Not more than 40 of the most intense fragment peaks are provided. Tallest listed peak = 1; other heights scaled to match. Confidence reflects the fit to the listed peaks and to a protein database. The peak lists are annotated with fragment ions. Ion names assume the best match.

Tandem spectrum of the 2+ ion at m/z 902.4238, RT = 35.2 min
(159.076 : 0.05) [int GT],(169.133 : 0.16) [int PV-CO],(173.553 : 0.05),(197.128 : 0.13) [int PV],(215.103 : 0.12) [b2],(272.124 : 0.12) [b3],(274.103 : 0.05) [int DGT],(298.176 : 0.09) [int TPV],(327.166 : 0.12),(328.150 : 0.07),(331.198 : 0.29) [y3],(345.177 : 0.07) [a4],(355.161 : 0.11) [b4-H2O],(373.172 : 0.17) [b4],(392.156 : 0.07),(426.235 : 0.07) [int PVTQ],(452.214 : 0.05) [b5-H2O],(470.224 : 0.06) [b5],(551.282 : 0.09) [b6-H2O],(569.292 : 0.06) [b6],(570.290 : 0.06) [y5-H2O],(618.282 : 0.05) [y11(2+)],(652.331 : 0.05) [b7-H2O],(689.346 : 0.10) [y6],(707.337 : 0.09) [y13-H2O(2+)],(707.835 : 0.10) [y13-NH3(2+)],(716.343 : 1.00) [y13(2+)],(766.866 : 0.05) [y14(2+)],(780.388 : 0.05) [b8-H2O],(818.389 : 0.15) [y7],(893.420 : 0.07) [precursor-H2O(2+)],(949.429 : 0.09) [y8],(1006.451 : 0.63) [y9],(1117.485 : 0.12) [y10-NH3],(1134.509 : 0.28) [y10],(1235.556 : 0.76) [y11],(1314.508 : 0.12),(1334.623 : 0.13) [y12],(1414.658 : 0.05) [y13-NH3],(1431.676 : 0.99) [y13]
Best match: VDGTPVTQGMETT[Formyl]QPSK (low); or VDGTPVTQGMET[Formyl]TQPSK (very low)
Same sequence; the site is what is uncertain.

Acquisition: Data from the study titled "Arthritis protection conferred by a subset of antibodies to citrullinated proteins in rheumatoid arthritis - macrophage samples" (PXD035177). Origin (species): Mus musculus. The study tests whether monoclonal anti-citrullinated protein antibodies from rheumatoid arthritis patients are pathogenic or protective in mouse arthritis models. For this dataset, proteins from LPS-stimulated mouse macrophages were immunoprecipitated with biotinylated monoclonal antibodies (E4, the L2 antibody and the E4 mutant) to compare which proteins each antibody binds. LPS-stimulated macrophage membrane/cytosolic protein extract immunoprecipitated with biotinylated antibodies on streptavidin beads; DTT/iodoacetamide, trypsin digestion, C18 desalting; nanoLC C18 50 cm, 80 min gradient, Orbitrap Fusion Lumos. The sample: material: macrophage protein extract; treatment: LPS stimulation overnight; dose: 500 ng/ml LPS; extract: immunoprecipitation with biotinylated monoclonal antibody. Peptides were produced with trypsin as the protease. Fragmentation by HCD; spectra measured on Orbitrap Fusion Lumos.